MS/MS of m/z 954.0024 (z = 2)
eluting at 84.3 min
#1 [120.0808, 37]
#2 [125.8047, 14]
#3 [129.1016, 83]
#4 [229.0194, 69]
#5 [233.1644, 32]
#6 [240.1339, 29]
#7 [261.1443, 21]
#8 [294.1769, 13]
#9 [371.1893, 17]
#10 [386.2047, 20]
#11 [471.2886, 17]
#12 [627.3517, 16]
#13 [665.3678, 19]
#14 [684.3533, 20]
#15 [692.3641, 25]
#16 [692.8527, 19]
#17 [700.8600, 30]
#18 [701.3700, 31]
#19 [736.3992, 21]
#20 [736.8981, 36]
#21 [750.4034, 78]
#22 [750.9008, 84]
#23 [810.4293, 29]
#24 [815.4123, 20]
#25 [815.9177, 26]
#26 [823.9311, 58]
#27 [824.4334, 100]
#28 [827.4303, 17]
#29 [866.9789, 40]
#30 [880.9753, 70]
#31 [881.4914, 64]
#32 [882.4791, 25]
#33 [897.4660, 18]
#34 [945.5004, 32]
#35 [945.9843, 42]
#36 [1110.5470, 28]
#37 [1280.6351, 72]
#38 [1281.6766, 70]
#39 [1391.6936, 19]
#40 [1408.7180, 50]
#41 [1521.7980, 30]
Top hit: KEQLQGLNDRFAVFIE
How sure: 0.99
Competing matches: none
Mods: none
Formula: C86H135N23O26
Theoretical neutral mass: 1905.9949 Da
Precursor error: -2.4 ppm
Share of listed intensity explained: 51%
Cleavages seen: 8 of 15
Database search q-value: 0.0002
Species: Homo sapiens
Precursor neutral mass: 1905.990 Da
Order taken from the database: K1-Q3, G6-L7, N8-D9, R10-A12, I15-E16
Fragment matches: 120.0808 (immonium F); 240.1339 (b(2)-H2O); 261.1443 (y(2)); 371.1893 (internal EQL); 386.2047 (b(3)); 627.3517 (b(5)); 692.3641 (b(12)-NH3++); 700.8600 (b(12)++); 750.4034 (b(13)++); 750.9008 (b(13)++ isotope); 815.4123 (b(14)-NH3++); 815.9177 (b(14)-NH3++ isotope); 823.9311 (b(14)++); 824.4334 (b(14)++ isotope); 881.4914 (y(7)); 945.5004 (parent-NH3++); 1110.5470 (y(9)); 1391.6936 (y(12)-NH3); 1408.7180 (y(12)); 1521.7980 (y(13))

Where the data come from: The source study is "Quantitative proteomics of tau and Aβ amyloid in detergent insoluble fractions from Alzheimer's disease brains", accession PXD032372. Taxon: Homo sapiens. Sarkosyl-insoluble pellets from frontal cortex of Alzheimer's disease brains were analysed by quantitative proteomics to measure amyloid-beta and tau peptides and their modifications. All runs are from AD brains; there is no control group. Experimental condition: material: frontal cortex; clinical group: Alzheimer's disease. Cleaved with Lys-N. Instrument: Orbitrap Eclipse (fragmentation by HCD).